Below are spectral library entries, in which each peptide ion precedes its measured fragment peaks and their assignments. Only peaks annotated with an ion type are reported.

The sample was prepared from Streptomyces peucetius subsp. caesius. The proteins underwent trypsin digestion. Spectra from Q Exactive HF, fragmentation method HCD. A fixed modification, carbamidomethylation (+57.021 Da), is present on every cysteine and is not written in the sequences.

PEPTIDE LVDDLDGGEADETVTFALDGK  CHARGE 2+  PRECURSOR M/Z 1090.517
185.1649	999	a2
186.1241	181	y2-H2O
201.1232	152	int TV
204.1340	573	y2
213.1589	605	b2
229.1184	309	int DL
231.0607	241	int DD
301.1536	171	y3-H2O
319.1620	741	y3
320.1613	268	int TFA
328.1855	288	b3
330.1295	361	int VDD
344.1458	537	int DDL
432.2454	620	y4
433.2422	156	int TFAL
443.2141	620	b4
459.1687	157	int DDLD
503.2832	775	y5
650.3503	428	y6
671.3257	205	b6
751.4010	976	y7
850.4681	228	y8
951.5097	380	y9
1080.5437	257	y10
1195.5748	474	y11
1266.6207	561	y12
1395.6653	211	y13
1452.6827	351	y14
1509.7181	514	y15
1624.7218	454	y16
Reliability: near certain

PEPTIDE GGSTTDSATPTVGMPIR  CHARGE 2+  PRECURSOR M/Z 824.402
159.0773	42	int SA
175.1202	132	y1
274.1041	38	int DSA
285.1190	87	b4-H2O
368.2289	51	y3-NH3
385.2563	202	y3
386.1679	61	b5-H2O
573.3164	227	y5
672.3871	53	y6
870.4868	999	y8
971.5358	387	y9
1024.5552	42	y10-H2O
1042.5715	287	y10
1129.6044	293	y11
1244.6304	239	y12
1345.6865	153	y13
Reliability: near certain